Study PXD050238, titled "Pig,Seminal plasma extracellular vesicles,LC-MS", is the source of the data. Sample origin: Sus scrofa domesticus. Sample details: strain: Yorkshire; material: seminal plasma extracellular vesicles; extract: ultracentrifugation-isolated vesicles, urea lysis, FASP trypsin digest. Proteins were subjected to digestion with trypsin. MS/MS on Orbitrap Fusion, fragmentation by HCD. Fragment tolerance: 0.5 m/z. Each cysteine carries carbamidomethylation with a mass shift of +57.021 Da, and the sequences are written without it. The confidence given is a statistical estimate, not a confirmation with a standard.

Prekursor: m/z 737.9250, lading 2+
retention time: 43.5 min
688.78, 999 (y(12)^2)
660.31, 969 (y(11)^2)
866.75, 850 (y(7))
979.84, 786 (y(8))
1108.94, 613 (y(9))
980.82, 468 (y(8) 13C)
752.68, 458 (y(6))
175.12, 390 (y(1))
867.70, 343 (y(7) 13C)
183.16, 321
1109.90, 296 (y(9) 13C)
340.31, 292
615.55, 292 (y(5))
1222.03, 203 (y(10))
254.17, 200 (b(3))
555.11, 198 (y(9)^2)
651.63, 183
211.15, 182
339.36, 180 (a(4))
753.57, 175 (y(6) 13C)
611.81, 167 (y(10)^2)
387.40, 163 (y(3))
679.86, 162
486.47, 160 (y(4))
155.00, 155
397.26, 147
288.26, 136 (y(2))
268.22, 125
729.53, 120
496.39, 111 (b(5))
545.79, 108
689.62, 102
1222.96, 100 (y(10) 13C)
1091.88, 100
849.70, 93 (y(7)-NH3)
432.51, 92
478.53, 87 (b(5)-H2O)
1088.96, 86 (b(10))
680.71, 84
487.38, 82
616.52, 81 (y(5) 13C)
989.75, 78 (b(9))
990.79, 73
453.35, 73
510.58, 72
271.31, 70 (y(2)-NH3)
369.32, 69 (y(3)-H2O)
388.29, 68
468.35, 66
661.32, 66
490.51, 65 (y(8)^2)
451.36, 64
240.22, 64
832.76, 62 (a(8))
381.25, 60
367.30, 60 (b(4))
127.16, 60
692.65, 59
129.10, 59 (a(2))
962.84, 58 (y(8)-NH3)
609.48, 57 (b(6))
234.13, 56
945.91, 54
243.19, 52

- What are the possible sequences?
  1) VGPLELNHEVVLR | confident

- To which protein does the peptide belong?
  Epididymis-specific alpha-mannosidase (MAN2B2, Q28949), residues 691 to 703 (not unique: other genes encoding it, 3).